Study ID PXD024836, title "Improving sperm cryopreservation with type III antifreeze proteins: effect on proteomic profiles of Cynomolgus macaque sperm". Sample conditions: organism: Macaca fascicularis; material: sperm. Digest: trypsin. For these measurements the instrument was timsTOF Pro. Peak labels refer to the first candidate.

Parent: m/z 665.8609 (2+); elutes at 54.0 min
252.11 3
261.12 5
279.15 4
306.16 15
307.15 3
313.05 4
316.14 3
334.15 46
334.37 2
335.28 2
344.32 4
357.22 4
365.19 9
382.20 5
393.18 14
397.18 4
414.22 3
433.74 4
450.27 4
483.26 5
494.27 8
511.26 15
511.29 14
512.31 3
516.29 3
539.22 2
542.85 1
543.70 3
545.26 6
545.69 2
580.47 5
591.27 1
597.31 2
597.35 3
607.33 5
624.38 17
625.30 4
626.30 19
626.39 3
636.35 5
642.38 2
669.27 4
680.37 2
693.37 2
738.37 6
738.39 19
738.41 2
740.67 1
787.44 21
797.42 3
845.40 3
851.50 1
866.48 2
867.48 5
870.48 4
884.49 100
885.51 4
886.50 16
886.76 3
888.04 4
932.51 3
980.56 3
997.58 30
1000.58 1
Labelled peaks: 511.29 y(4); 624.38 y(5); 787.44 y(6); 884.49 y(7); 997.58 y(8); 334.15 b(2); 316.14 b(2)-H2O; 306.16 a(2); 252.11 int. NH; 625.30 int. PYINH
Peptide candidates:
  FWIPYINHLK (confidence 90%)
Modifications: none | Theoretical neutral mass: 1329.7234 Da | Bonds covered: 5 of 9 | Measured neutral mass: 1329.707 Da | Residues the ladder does not order: F1-W2, N7-K10